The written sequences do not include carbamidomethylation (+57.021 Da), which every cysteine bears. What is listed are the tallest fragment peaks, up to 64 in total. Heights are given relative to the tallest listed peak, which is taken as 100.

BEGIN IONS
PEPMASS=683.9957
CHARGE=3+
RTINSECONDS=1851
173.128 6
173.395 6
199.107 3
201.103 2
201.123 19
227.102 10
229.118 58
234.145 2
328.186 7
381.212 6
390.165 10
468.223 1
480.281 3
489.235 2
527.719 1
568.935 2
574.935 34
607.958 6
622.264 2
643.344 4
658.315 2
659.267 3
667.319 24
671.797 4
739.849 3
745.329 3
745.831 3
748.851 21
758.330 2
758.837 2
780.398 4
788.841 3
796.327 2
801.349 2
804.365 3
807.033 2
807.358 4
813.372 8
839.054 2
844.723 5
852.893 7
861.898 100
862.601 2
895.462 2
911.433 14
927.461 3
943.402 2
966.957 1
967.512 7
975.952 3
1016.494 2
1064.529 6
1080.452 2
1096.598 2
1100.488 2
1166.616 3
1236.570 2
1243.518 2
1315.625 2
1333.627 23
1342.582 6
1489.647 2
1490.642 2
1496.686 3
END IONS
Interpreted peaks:
m/z 234.145: y2 +SK
m/z 381.212: y3 +F
m/z 480.281: y4 +V
m/z 643.344: y5 +Y
m/z 780.398: y6 +H
m/z 1064.529: y8 +HF
m/z 1236.570: y10 +GD
m/z 1333.627: y11 +P
m/z 667.319: y11^2
m/z 1496.686: y12 +Y
m/z 748.851: y12^2
m/z 813.372: y13^2 +E
m/z 861.898: y14^2 +P
m/z 574.935: y14^3
m/z 911.433: y15^2 +V
m/z 607.958: y15^3
m/z 975.952: y16^2 +E
m/z 229.118: b2 +VE
m/z 328.186: b3 +V
m/z 1315.625: y11-H2O
m/z 658.315: y11-H2O^2
m/z 739.849: y12-H2O^2
m/z 804.365: y13-H2O^2
m/z 852.893: y14-H2O^2
m/z 966.957: y16-H2O^2
m/z 201.123: a2
m/z 199.107: internal PE-CO
m/z 227.102: internal PE
m/z 390.165: internal PEY
m/z 489.235: internal VPEY
m/z 659.267: internal PEYPGD
Top candidate: VEVPEYPGDHFHYVFSK
Probability: 99%
Other contenders: none in contention
Modifications: none; Elemental formula: C98H132N22O27; Monoisotopic mass: 2048.9632 Da; Precursor error: +1.0 ppm; Backbone bonds with an ion: 13 of 16; Source protein: Malyl-CoA lyase (mcl1, A0A0D8FWP4); Protein positions: 179-195; Species: Ferrimicrobium acidiphilum; Order not fixed by the main ion series: G8-D9, H10-F11, S16-K17

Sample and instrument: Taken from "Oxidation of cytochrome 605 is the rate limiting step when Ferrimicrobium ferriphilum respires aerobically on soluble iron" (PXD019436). Sampled organism(s): Ferrimicrobium acidiphilum DSM 19497. Sample details: run type: fraction series; strain: DSM 19497; material: cells; fraction: basic reverse phase fraction 11. Protease used: trypsin. Acquisition details: instrument Orbitrap Fusion, fragmentation HCD.